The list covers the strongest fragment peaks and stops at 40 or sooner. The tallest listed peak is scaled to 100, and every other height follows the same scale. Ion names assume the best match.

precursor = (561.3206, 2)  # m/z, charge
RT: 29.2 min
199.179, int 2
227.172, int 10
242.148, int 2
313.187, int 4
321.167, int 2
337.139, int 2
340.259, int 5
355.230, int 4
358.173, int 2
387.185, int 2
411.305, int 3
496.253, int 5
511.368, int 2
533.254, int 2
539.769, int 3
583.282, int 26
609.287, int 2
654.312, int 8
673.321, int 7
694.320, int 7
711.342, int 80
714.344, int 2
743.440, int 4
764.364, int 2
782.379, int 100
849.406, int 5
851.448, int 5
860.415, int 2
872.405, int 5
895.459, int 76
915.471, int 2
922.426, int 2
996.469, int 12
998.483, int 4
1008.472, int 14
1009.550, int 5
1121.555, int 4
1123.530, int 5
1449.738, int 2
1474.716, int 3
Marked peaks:
782.379,y8
711.342,y7
895.459,y9
583.282,y5
227.172,b2
654.312,y6
694.320,y7-NH3
340.259,b3
496.253,y4
313.187,int(IAGA)
199.179,a2
242.148,int(IAG)
764.364,y8-H2O
Peptide matches:
1. LIIAGASAYSR: 0.99
Modified residues: none
Calculated monoisotopic mass: 1120.6241 Da
Matched intensity: 75%
From protein: Serine hydroxymethyltransferase (glyA, A5FEF4)
Residues: 162-172
Measured neutral mass: 1120.627 Da

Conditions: organism=Flavobacterium johnsoniae. The peptides result from digestion with trypsin. The mass spectrometer used for acquisition was timsTOF Pro.